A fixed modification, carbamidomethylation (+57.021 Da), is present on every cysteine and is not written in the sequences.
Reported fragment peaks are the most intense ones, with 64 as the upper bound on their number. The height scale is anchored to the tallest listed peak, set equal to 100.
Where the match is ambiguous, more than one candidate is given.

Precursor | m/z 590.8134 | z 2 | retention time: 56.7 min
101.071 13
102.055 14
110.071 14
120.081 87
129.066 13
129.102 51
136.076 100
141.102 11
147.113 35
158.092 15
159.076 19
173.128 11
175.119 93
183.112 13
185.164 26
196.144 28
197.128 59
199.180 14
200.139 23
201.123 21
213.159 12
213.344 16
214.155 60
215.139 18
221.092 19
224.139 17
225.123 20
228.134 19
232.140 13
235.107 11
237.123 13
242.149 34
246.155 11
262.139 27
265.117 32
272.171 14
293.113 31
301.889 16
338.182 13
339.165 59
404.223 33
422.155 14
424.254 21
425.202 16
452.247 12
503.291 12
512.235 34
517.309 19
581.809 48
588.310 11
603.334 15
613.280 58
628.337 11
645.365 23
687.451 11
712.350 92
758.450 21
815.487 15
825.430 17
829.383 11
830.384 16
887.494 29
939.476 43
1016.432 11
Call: QLNIVTSYN[Deamidated]K
Reliability: confident
Precursor mass error: -1.1 ppm
Share of listed intensity explained: 51%
Backbone bonds with an ion: 8 of 9
Fragment assignments: a1 (101.071), y1-18 (129.102), imm Y (136.076), y1 (147.113), internal VT-28 (173.128), internal VT-18 (183.112), internal IV-28 (185.164), internal LN-28 (200.139), internal VT (201.123), internal IV (213.159), a2 (214.155), b2-18 (224.139), b2-17 (225.123), internal LN (228.134), b2 (242.149), y2 (262.139), b3-18 (338.182), b3-17 (339.165), y3 (425.202), b4-17 (452.247), y4 (512.235), prec-18^2 (581.809), y5 (613.280), y6 (712.350), y7 (825.430), y8 (939.476)

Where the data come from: The biological source of the sample is Stylophora pistillata. Experimental condition: material: skeleton (cleaned skeletal powder); treatment: BS3 cross-linking; extract: EDTA-insoluble skeletal organic matrix. Digestion was done with trypsin. For these measurements the instrument was Q Exactive HF.